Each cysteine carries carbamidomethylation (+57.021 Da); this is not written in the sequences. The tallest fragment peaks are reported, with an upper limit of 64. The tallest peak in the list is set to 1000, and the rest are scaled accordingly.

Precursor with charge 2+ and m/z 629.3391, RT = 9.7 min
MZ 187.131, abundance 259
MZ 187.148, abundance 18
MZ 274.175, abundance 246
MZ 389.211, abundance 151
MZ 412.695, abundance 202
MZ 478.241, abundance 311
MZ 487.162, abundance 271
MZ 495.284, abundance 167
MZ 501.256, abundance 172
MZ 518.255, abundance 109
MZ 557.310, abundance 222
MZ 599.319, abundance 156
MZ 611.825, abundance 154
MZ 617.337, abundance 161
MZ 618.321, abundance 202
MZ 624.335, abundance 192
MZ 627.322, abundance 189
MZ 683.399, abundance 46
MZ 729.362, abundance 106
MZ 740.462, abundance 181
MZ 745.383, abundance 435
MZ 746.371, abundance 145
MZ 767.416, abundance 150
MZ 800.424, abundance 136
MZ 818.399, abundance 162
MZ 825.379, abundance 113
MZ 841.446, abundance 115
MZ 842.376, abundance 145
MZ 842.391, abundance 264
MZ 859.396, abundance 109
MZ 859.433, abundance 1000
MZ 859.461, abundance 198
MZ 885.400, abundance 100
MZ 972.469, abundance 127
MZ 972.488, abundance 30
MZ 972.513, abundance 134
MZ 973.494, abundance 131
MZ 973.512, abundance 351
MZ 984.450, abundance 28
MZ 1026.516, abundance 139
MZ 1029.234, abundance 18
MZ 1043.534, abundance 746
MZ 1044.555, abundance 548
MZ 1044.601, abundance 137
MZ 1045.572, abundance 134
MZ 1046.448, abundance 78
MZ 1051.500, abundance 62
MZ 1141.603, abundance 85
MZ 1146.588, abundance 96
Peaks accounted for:
187.15: a2
389.21: y3
478.24: y8-NH3++
495.28: b5-H2O
518.26: y4
599.32: y5-H2O
617.34: y5
624.34: b6-NH3
745.38: y6
842.39: y7-NH3
859.43: y7
972.51: y8
1026.52: y9-NH3
1043.53: y9
Assignment: TIALNQVEDVR
Conf.: 0.99
Other contenders: none in contention
Modified residues: none
Molecular formula: C53H92N16O19
Explained intensity: 42%
Bonds covered: 7 of 10
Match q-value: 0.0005
Observed mass: 1256.664 Da
Order not shown by the fragments: T1-I2, D9-R11

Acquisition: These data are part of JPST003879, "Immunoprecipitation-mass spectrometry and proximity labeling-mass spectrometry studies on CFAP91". The sample was sourced from Mus musculus. The sample: method: nanoLC-MS/MS, timsTOF Pro. Digested with trypsin.